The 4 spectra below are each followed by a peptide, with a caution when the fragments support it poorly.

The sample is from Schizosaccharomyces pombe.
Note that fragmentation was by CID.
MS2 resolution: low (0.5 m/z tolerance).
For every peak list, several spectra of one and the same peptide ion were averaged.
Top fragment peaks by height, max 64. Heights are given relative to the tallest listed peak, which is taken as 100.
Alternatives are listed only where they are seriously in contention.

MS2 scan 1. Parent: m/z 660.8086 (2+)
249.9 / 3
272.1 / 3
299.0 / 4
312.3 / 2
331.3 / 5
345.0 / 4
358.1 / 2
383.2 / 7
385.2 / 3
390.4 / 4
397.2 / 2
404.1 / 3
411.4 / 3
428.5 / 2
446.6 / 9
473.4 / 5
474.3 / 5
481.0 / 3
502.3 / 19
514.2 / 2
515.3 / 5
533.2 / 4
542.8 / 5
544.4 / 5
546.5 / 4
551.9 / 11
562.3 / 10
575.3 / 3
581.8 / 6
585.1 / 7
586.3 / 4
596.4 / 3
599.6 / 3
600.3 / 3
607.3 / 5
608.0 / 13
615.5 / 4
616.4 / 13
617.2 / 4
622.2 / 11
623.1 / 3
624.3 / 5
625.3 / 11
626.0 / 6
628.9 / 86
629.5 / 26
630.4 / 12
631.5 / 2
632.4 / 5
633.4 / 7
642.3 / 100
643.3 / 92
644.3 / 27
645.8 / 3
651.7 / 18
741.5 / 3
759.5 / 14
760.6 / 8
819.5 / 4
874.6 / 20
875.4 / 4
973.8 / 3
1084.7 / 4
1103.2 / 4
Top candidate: AM(ox)EVDEKPTER
Match confidence: 0.99
Explained intensity: 22%
Bond coverage: 6 of 10
Species: Schizosaccharomyces pombe
Annotated peaks:
502.3 → y4
551.9 → y9++
562.3 → b5
616.4 → y10-H2O++
625.3 → y10++
630.4 → y5
631.5 → y5 isotope
651.7 → p-H2O++
741.5 → y6-H2O
759.5 → y6
760.6 → y6 isotope
819.5 → b7
874.6 → y7
875.4 → y7 isotope

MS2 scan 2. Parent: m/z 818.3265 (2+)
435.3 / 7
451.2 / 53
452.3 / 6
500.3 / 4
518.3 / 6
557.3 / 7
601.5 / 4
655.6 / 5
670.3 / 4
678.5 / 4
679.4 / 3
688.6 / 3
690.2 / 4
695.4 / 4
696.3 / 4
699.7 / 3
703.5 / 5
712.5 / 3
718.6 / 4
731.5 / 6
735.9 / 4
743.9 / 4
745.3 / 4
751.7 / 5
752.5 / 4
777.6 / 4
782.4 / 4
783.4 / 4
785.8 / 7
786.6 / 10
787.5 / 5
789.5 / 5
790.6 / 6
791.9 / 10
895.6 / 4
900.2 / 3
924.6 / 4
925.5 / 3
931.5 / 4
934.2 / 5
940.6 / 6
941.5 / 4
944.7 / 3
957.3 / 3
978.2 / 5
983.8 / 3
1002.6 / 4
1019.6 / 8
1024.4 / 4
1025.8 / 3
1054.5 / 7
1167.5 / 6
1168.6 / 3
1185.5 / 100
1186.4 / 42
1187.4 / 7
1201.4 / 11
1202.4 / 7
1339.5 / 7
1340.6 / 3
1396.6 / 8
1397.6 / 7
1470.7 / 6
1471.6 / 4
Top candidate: APAGPPGMGGM(ox)GGMPGM(ox)M
Match confidence: 0.30
Not ruled out: APAGPPGM(ox)GGMGGMPGM(ox)M (0.25); APAGPPGM(ox)GGMGGMPGMM(ox) (0.15); APAGPPGMGGM(ox)GGMPGMM(ox) (0.15)
The site of the modification is ambiguous.
Species: Schizosaccharomyces pombe
Annotated peaks, taking the likeliest candidate:
451.2 → y4
452.3 → y4 isotope
696.3 → y7
957.3 → y10
1054.5 → b13
1167.5 → b14-H2O
1168.6 → b14-H2O isotope
1185.5 → b14
1186.4 → b14 isotope
1396.6 → y15
1397.6 → y15 isotope

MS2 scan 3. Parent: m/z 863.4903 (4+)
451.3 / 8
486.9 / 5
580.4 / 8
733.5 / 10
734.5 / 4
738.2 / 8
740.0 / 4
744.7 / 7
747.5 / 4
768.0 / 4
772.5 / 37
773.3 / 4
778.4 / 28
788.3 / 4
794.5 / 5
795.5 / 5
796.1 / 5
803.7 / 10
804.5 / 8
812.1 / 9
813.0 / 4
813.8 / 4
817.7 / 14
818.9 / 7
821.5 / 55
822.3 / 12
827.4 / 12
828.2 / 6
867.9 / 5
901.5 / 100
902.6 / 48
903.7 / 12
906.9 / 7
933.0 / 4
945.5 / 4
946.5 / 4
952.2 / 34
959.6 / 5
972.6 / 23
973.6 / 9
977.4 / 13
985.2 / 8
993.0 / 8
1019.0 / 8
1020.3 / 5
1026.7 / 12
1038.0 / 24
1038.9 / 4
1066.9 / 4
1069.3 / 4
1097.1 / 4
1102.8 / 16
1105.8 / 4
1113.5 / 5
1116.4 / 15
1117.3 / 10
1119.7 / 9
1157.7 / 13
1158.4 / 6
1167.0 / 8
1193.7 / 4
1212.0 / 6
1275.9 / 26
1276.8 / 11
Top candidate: IGGIGTVPVGRVETGVIKPGMIVTFAPAGVTTEVK
Match confidence: 0.99
Explained intensity: 56%
Bond coverage: 13 of 34
Annotated peaks:
451.3 → y9++
486.9 → y10++
580.4 → b7-H2O
733.5 → y7
734.5 → y7 isotope
778.4 → b24+++
794.5 → b9
803.7 → b17++
827.4 → b25+++
901.5 → y9
902.6 → y9 isotope
952.2 → y28+++
972.6 → y10
973.6 → y10 isotope
993.0 → b31+++
1019.0 → y30+++
1026.7 → b32+++
1038.0 → y31+++
1066.9 → b22++
1116.4 → b23++
1119.7 → y11
1157.7 → b24-H2O++
1167.0 → b24++
1275.9 → b26++

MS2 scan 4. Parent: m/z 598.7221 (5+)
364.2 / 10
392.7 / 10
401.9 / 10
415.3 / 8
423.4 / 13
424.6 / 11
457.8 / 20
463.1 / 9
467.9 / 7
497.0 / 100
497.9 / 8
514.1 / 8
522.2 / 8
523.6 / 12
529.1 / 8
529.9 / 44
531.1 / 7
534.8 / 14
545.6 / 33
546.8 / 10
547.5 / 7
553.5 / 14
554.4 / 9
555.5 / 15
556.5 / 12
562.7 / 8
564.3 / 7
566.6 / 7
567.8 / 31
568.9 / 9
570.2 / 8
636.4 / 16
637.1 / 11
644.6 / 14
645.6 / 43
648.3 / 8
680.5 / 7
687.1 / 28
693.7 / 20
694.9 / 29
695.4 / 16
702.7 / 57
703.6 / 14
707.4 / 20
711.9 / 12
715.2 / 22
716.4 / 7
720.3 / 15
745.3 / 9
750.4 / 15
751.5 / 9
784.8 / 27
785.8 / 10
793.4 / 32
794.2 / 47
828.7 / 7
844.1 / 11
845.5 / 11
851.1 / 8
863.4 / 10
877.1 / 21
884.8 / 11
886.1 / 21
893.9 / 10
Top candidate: HVERPIIFPISNPTTLMEAKPDQIDK
Match confidence: 0.99
Explained intensity: 38%
Bond coverage: 7 of 25
Species: Schizosaccharomyces pombe
Annotated peaks:
423.4 → b7++
497.0 → b8++
522.2 → b4
529.9 → y14+++
545.6 → b9++
567.8 → y15+++
645.6 → b11++
702.7 → b12++
745.3 → y13++
794.2 → y14++
845.5 → b7
851.1 → y15++